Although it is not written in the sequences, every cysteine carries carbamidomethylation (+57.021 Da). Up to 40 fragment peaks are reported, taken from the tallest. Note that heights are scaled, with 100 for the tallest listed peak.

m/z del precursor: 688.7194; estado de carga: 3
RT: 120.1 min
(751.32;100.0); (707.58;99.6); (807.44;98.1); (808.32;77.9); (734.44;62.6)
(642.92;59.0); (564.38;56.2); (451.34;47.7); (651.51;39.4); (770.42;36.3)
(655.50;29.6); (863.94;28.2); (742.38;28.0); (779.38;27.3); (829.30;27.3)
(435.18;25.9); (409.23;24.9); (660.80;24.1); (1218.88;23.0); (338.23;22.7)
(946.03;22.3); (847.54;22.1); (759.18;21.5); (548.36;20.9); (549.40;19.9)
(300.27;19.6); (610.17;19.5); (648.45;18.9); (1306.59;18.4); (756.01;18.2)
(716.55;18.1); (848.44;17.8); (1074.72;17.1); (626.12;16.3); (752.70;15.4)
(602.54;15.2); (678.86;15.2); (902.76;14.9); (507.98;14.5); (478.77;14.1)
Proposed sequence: [Formyl]-VPLLLSEPINIIDALEMR 0.90
Elemental formula: C93H158N22O28S
Calculated monoisotopic mass: 2063.1337 Da
Error: +1.3 ppm
Protein: Apolipoprotein B-100 (APOB, P04114)
Taxon: Homo sapiens
Measured neutral mass: 2063.136 Da
Residues whose order the peaks leave open: V1-L3, P8-I9, N10-I11, D13-A14, E16-R18
Peak labels:
(751.32;100.0) y13++; (707.58;99.6) y12++; (807.44;98.1) y14++; (808.32;77.9) unknown; (734.44;62.6) y6
(642.92;59.0) y11++; (564.38;56.2) b5; (451.34;47.7) b4; (651.51;39.4) b6; (770.42;36.3) unknown
(655.50;29.6) unknown; (863.94;28.2) y15++; (742.38;28.0) unknown; (779.38;27.3) unknown; (829.30;27.3) unknown
(435.18;25.9) y3; (409.23;24.9) unknown; (660.80;24.1) unknown; (1218.88;23.0) unknown; (338.23;22.7) b3
(946.03;22.3) unknown; (847.54;22.1) y7; (759.18;21.5) b14++; (548.36;20.9) y4; (549.40;19.9) unknown
(300.27;19.6) unknown; (610.17;19.5) unknown; (648.45;18.9) unknown; (1306.59;18.4) unknown; (756.01;18.2) unknown
(716.55;18.1) unknown; (848.44;17.8) unknown; (1074.72;17.1) y9; (626.12;16.3) unknown; (752.70;15.4) unknown
(602.54;15.2) unknown; (678.86;15.2) unknown; (902.76;14.9) unknown; (507.98;14.5) unknown; (478.77;14.1) unknown

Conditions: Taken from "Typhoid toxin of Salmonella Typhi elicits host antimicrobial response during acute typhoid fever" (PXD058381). The sample was taken from Homo sapiens. Plasma proteomics of human participants challenged with wild-type toxigenic or toxin-negative Salmonella Typhi, compared with uninfected baseline samples. The study asks which host proteins are released in response to typhoid toxin during bacteraemia. Experimental condition: material: blood plasma, immunodepleted of 14 abundant proteins. For digestion, trypsin was used. Peptides were fragmented with CID and the spectra were recorded on LTQ Orbitrap Elite. Low-resolution MS/MS; allow 0.5 m/z on fragment masses.